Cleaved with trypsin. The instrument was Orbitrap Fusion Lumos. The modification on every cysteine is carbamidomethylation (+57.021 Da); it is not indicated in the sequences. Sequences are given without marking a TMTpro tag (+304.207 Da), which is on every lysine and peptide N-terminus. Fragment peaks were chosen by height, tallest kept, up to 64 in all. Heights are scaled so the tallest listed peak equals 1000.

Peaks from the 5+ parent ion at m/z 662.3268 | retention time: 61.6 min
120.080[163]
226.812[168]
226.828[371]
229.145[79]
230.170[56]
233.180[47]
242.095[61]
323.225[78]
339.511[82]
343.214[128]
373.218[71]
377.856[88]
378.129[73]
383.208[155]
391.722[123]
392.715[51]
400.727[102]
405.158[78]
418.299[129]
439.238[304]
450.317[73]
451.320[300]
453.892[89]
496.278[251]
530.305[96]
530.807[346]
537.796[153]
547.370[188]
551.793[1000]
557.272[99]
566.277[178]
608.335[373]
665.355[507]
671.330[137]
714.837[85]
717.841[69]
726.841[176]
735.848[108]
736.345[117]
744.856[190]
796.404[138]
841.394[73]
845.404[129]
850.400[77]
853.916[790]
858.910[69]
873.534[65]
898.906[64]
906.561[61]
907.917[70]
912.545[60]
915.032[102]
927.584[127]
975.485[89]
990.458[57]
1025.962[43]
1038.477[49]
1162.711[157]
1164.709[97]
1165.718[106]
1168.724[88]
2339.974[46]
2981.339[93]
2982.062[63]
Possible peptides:
1. TERGEPQINFDDIELDDTDDRRPTR: secure, 99%
Formula: C131[13C]7H220N40[15N]2O52 | Explained intensity: 55% | Cleavages seen: 13 of 24 | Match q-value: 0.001 | Observed mass: 3306.598 Da
Peak labels:
| m/z | ion |
|---|---|
| 551.793 | b7++ |
| 853.916 | b12++ |
| 665.355 | b9++ |
| 608.335 | b8++ |
| 439.238 | b5++ |
| 744.856 | y12++ |
| 566.277 | y9++ |
| 120.080 | imm. F |
| 796.404 | b11++ |
| 671.330 | y11-H2O++ |
| 845.404 | b12-NH3++ |
| 343.214 | y5++ |
| 391.722 | y6-H2O++ |
| 736.345 | y12-NH3++ |
| 735.848 | y12-H2O++ |
| 400.727 | y6++ |
| 557.272 | y9-H2O++ |
| 453.892 | y11+++ |
| 377.856 | y9+++ |
| 339.511 | y8+++ |
| 229.145 | y5+++ |
| 850.400 | y14-NH3++ |
| 378.129 | FDD internal |
| 373.218 | y3 |
| 907.917 | y15-NH3++ |
| 858.910 | y14++ |